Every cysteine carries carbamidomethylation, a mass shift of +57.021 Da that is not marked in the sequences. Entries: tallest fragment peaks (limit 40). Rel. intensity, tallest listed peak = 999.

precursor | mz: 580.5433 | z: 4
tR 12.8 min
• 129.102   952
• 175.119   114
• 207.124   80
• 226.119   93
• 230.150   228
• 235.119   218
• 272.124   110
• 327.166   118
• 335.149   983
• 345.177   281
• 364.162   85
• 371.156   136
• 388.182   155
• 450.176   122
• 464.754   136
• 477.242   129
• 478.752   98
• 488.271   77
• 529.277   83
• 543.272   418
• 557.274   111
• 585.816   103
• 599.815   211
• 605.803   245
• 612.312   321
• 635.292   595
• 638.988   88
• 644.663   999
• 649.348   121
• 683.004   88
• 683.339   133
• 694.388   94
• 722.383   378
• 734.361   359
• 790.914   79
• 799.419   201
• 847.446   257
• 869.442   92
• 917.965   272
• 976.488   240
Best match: [Carbamyl]-TKDPPHRPHPHELVGKDCR, probability 0.99
Chemical formula: C98H155N35O29S; Theoretical neutral mass: 2318.1451 Da; Bond coverage: 13 of 18; Organism: Homo sapiens; Residues whose order the peaks leave open: T1-K2, H6-H9, G15-K16
Fragment annotation: y1 175.119 | internal-PH-28 207.124 | internal-PH 235.119 | y2 335.149 | internal-PHE 364.162 | b3-17 371.156 | b3 388.182 | y3 450.176 | internal-PHEL 477.242 | internal-PPHR 488.271 | y9^2 557.274 | y10^2 605.803 | y15^3 612.312 | y5 635.292 | y16^3 644.663 | y17^3 683.004 | y17^3+i 683.339 | internal-PPHRPH 722.383 | y6 734.361 | y7 847.446 | y14^2 869.442 | y15^2 917.965 | y8 976.488

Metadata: Sample organism: Homo sapiens. The data were collected using HCD fragmentation.